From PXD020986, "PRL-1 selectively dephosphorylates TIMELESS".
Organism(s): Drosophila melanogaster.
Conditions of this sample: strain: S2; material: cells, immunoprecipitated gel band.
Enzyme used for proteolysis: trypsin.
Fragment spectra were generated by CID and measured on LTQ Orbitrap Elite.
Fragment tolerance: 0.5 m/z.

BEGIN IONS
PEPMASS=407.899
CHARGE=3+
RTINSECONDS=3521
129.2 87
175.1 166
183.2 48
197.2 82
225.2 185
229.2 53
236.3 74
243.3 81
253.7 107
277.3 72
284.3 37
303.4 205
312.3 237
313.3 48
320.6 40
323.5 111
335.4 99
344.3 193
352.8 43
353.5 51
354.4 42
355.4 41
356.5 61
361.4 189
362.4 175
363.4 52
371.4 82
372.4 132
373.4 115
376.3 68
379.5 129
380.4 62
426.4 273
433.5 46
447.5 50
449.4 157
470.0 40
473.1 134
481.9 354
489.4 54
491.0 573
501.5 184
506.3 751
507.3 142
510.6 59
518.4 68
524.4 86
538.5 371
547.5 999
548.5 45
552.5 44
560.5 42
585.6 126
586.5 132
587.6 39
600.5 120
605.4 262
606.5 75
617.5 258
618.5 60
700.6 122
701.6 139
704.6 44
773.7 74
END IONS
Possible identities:
  KLEFVVGHHR [0.99]
Modified residues: none | Formula: C56H88N18O13 | Calculated mass: 1220.6778 Da | Matched intensity: 61% | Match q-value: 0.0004 | Taxon: Drosophila melanogaster | Residues whose order the peaks leave open: none
Fragment matches: y1 at 175.1 | y3^2+ or b2-NH3 at 225.2 | y4^2+ at 253.7 | y5^2+ at 303.4 | y2 at 312.3 | y6^2+ at 352.8 | b3 at 371.4 | y7^2+ at 426.4 | y3 at 449.4 | y8-H2O^2+ at 481.9 | y8^2+ at 491.0 | y4 at 506.3 | y4 isotope at 507.3 | b4 at 518.4 | b9^2+ at 524.4 | y9-H2O^2+ at 538.5 | y9^2+ at 547.5 | y5 at 605.4 | y5 isotope at 606.5 | b5 at 617.5 | b5 isotope at 618.5 | y6 at 704.6 | b7 at 773.7